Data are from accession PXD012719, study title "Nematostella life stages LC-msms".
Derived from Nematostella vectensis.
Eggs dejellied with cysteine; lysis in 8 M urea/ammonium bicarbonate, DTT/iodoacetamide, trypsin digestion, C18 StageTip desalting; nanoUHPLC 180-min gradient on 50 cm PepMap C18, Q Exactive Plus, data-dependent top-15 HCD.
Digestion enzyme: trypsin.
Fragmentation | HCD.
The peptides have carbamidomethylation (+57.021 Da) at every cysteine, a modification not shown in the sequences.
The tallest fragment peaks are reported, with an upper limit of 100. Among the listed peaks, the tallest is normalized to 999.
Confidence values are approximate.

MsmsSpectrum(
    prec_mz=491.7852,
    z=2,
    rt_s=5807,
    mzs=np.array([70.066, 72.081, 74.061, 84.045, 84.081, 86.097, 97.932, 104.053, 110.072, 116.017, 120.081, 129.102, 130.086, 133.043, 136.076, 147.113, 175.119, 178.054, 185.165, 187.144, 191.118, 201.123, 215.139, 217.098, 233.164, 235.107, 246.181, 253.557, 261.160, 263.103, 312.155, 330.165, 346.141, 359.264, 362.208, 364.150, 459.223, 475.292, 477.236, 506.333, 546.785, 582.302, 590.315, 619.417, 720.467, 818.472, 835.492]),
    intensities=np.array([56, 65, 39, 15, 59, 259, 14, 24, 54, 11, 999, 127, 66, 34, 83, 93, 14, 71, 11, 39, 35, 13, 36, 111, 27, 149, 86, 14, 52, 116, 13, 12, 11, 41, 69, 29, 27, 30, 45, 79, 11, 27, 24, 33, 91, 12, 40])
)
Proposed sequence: FDTIFIVK
Confidence in the match: 0.99
PTMs: none | Calculated monoisotopic mass: 981.5535 Da | Share of listed intensity explained: 82% | Cleavages seen: 7 of 7 | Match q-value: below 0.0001 | Organism: Nematostella vectensis | Observed mass: 981.556 Da | Order taken from the database: none
What each peak is:
imm V: 72.081
imm T: 74.061
imm K-NH3: 84.081
imm L/I: 86.097
imm F: 120.081
y1-H2O: 129.102
y1-NH3: 130.086
y1: 147.113
int(TI-CO): 187.144
int(TI): 215.139
int(IF-CO): 233.164
a2: 235.107
y2: 246.181
int(IF): 261.160
b2: 263.103
int(DTI-H2O): 312.155
int(DTI): 330.165
b3-H2O: 346.141
y3: 359.264
int(TIF): 362.208
b3: 364.150
b4-H2O: 459.223
int(TIFI): 475.292
b4: 477.236
y4: 506.333
y5: 619.417
y6: 720.467
y7-NH3: 818.472
y7: 835.492